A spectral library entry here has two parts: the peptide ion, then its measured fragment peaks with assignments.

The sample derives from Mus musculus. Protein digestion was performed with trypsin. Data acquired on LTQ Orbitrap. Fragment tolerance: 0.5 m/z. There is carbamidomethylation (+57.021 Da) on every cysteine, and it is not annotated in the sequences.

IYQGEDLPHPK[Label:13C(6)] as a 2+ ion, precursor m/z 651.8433
249.20 8 a2
250.36 13 y2
277.23 7 b2
387.37 6
405.23 6 b3
483.75 7
484.35 27 y4
496.08 8
505.02 100 y9-H2O++
505.97 7
513.75 31 y9++
595.38 35 y10++
596.81 10
597.49 28 y5
615.48 8
616.32 6
627.17 9
628.38 7
629.66 12
631.56 9
633.45 15
634.14 26
636.73 12
639.13 8
642.26 37
642.98 52 prec-H2O++
706.15 10 b6
712.35 21 y6
757.49 7
760.33 6
819.40 9 b7
841.41 13 y7
897.83 11
898.44 57 y8
899.44 8
1008.49 9 y9-H2O
1009.49 22 y9-NH3
1025.82 6
1026.48 15 y9
1053.39 40 b9
Certainty: 99%

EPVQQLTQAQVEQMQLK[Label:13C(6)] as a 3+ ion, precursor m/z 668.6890
394.28 20 y3
441.38 79 y7++
442.41 100
482.47 20
498.33 31 b9++
562.16 22
582.68 19
595.45 21
602.79 20
611.99 55 b11++
633.38 29
638.08 13
639.39 13
640.73 13
642.08 17
646.76 14
650.57 52
651.37 50
653.52 30 y5
656.76 20
657.55 13
659.73 86
660.53 17
695.32 19 b6
696.57 15
711.43 13
782.60 66 y6
796.57 22 b7
805.99 39 b14++
815.82 14
837.47 13
866.72 13
870.21 15 b15++
872.32 28
881.79 26 y7
888.53 17
917.70 21 b16-H2O++
924.60 18 b8
926.67 60 b16++
1222.75 18 b11
Certainty: 99%

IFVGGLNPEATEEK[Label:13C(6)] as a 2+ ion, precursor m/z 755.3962
261.18 9 b2
278.30 8
341.40 6
342.14 5 b3-H2O
417.03 6 b4
435.55 6
452.83 7
460.63 6
483.38 10
500.40 10
512.27 20 y4
547.37 6 y10++
583.26 6 y5
587.27 18 b6
591.25 6
608.25 18
625.26 70 y12++
625.88 12
669.24 6
683.53 20
684.35 7
701.29 28 b7
703.39 6
711.50 25
712.33 99 y6
719.22 7
736.45 13
737.18 20
738.37 100
746.40 7 prec-H2O++
808.34 12
809.40 49 y7
810.28 8 y7 isotope
923.36 47 y8
1093.35 26 y10
1133.35 5 y11-NH3
1148.15 7
1149.47 11
1150.44 39 y11
1249.44 23 y12
Certainty: 99%

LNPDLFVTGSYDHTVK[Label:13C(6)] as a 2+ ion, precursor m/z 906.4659
326.13 6
423.31 10 b4-NH3
440.22 5 b4
468.11 6
474.34 12
525.60 5
586.98 7
614.24 6
665.28 5
669.39 11
687.17 17 y12++
700.04 9 b6
760.35 6
768.49 6 y6
782.22 11 b7-NH3
783.78 6
784.40 11
793.11 100 y14++
794.03 10
799.33 7 b7
830.55 6 b15++
833.81 6
855.52 8 y7
860.22 5
863.46 20
864.48 31
870.75 7
883.29 6 b8-NH3
885.77 12
888.28 27
889.40 51
890.36 33
897.80 18
1013.39 30 y9
1014.10 15
1014.74 23
1112.58 32 y10
1119.52 5
1259.66 17 y11
1260.53 17 y11 isotope
Certainty: 99%

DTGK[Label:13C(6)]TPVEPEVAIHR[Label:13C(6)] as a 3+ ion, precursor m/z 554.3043
318.36 6
405.39 5
408.83 6 b8-H2O++
414.41 100 y7++
431.24 13 y3
469.91 13 y8-H2O++
482.53 8
483.58 10
502.38 21 y4
510.24 5
516.20 20 y14+++
522.30 15
523.45 6
530.84 7 b10++
532.76 26
533.41 17
536.19 12
537.18 5
542.48 16
544.80 15
545.64 46
546.43 10
576.79 7 y10++
600.40 5
601.43 16 y5
602.54 5 y5 isotope
627.54 16 y11++
650.36 6
705.39 7 b7
723.15 21 y13++
730.44 5 y6
740.96 5 b14++
749.60 5
798.48 5
816.52 14
817.47 6
827.47 26 y7
828.57 8 y7 isotope
834.32 31 b8
835.54 9
Certainty: 99%